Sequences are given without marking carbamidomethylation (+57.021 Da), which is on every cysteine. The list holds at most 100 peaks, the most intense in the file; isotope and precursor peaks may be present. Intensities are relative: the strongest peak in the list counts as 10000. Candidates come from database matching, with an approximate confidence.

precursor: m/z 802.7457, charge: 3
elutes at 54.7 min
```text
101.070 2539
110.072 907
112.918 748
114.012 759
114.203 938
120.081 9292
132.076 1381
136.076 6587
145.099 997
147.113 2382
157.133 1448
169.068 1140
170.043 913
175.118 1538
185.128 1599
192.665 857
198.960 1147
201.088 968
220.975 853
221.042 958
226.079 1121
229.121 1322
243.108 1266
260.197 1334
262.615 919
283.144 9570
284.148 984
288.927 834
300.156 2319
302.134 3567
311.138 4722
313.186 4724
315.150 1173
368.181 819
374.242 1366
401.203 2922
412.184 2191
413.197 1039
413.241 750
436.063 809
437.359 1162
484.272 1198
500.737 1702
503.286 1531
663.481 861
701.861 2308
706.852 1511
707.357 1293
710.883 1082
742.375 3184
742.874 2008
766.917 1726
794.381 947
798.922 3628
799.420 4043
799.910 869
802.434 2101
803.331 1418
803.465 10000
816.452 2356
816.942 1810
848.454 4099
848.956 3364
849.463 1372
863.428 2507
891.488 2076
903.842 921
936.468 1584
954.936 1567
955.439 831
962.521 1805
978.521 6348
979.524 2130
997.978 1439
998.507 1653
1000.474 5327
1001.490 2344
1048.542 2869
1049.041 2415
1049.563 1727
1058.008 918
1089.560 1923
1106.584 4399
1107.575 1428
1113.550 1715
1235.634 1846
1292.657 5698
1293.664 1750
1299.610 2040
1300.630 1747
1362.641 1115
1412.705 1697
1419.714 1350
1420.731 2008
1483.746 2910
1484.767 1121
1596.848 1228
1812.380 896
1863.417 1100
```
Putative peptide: FYTAEVVLALDAIHSM[Oxidation]GFIHR
Confidence: 0.99
Modifications: oxidation on M16
Molecular formula: C111H168N28O30S
Calculated monoisotopic mass: 2405.2202 Da
Explained intensity: 48%
Bonds covered: 12 of 20
Labelled peaks:
175.118,y1
863.428,y7
1000.474,y8
500.737,y8^2
1113.550,y9
1299.610,y11
1412.705,y12
706.852,y12^2
1483.746,y13
742.375,y13^2
1596.848,y14
798.922,y14^2
848.454,y15^2
962.521,y17^2
1048.542,y19^2
311.138,b2
412.184,b3
799.420,y7-64
1049.563,y9-64
766.917,y14-64^2
816.452,y15-64^2
283.144,a2
300.156,AEV internal
302.134,TAE internal
401.203,TAEV internal
413.241,LALD internal
110.072,Imm-H
120.081,Imm-F
136.076,Imm-Y
284.148,a2 isotope
707.357,y12^2 isotope
742.874,y13^2 isotope
848.956,y15^2 isotope
849.463,y15^2 2nd isotope
1049.041,y19^2 isotope

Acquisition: The sample was prepared from Homo sapiens. Proteolytic enzyme: trypsin. Which fragmentation method? HCD.